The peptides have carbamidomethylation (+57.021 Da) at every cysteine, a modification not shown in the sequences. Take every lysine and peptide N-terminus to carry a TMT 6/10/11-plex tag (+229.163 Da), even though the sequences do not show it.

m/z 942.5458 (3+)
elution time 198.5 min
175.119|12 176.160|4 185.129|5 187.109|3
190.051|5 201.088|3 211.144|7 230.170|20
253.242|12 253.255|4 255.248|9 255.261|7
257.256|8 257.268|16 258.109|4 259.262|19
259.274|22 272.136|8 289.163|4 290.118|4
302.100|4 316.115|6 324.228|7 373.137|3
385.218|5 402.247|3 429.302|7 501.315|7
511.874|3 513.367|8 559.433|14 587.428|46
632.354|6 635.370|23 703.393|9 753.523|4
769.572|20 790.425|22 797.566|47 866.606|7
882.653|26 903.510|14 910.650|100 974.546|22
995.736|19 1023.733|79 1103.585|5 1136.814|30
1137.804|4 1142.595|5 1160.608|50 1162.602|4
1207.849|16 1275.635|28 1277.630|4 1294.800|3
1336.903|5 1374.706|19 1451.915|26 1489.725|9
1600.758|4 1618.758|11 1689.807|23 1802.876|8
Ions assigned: 175.12 [y1], 185.13 [int. IA], 201.09 [int. AE], 211.14 [int. PL], 230.17 [tag ion], 258.11 [int. GEA], 272.14 [y2-NH3], 289.16 [y2], 290.12 [int. SAM], 302.10 [int. DGE], 316.12 [int. AED], 324.23 [int. PLL], 373.14 [int. DGEA], 385.22 [y3-NH3], 402.25 [y3], 501.32 [y4], 559.43 [a1], 587.43 [b1], 632.35 [y5], 703.39 [y6], 769.57 [a3], 790.43 [y7], 797.57 [b3], 882.65 [a4], 903.51 [y8], 910.65 [b4], 974.55 [y9], 995.74 [a5], 1023.73 [b5], 1103.59 [y10], 1136.81 [b6], 1142.60 [y11-H2O], 1160.61 [y11], 1207.85 [b7], 1275.64 [y12], 1336.90 [b8], 1374.71 [y13], 1451.92 [b9], 1489.73 [y14], 1600.76 [y15-H2O], 1618.76 [y15], 1689.81 [y16]
Match: KPLLIIAEDVDGEALSAMVLNR [0.99]
Formula: C120[13C]8H219N29[15N]2O37S | Matched intensity: 80% | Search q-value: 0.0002 | Taxon: Mytilus galloprovincialis | Measured neutral mass: 2824.616 Da | Stretches of unproven order: P2-L3

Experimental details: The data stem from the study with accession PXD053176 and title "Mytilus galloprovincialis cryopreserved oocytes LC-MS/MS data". Organism of origin: Mytilus galloprovincialis. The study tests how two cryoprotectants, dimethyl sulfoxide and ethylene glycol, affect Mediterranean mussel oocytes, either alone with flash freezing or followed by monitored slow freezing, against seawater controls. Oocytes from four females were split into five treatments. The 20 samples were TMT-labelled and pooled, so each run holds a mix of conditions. Protein extraction, acetone precipitation, TCEP reduction, iodoacetamide alkylation, trypsin digestion, TMT10plex labelling, multiplexing and pre-fractionation into 8 fractions; LC-ESI-MS/MS on an LTQ Orbitrap Elite. Experimental condition: material: oocytes; multiplexed conditions: seawater control, DMSO 1.5 M, ethylene glycol 1.5 M, each cryoprotectant with flash freezing or monitored slow freezing; fraction: 6. The peptides come from proteins digested with trypsin. Instrument | LTQ Orbitrap Elite.